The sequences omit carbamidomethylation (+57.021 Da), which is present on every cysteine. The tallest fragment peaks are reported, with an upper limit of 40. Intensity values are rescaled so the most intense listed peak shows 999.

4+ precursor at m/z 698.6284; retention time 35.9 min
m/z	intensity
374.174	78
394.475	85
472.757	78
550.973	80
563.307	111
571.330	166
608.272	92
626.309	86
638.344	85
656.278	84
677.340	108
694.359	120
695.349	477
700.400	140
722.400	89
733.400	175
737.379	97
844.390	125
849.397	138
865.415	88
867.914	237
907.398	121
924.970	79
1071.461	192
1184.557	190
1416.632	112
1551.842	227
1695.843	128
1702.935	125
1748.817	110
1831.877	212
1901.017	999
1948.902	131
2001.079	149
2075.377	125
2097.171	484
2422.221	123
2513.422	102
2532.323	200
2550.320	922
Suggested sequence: QLPGGQNPVSYVYLEVVSKHFSKSK (confidence 0.90)
Error: +5.0 ppm
Bonds covered: 7 of 24
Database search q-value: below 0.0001
From protein: Complement C5 (C5, P01031)
Taxon: Homo sapiens
Neutral mass: 2790.484 Da
Residues the ladder does not order: Q1-L2, P3-N7, P8-V9, S10-Y11, Y13-L14, E15-K19, H20-K25
Identified fragments:
mz,ion
550.973,y14(3+)
638.344,y11(2+)
677.340,b7-H2O
694.359,prec-NH3(4+)
695.349,b7
733.400,y6
1551.842,y13
1901.017,y16
2097.171,y18
2532.323,y23-H2O
2550.320,y23

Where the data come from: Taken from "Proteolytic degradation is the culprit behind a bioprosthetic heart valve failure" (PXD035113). The sample material stems from Homo sapiens. The study asks which factors drive structural valve deterioration of bioprosthetic heart valves fixed with ethylene glycol diglycidyl ether (EGDE) instead of glutaraldehyde. Proteomes of EGDE-treated bioprosthetic valves explanted because of structural valve deterioration were compared with native aortic valves excised for calcific aortic valve disease. Digestion: trypsin. Mass spectrometer used: maXis.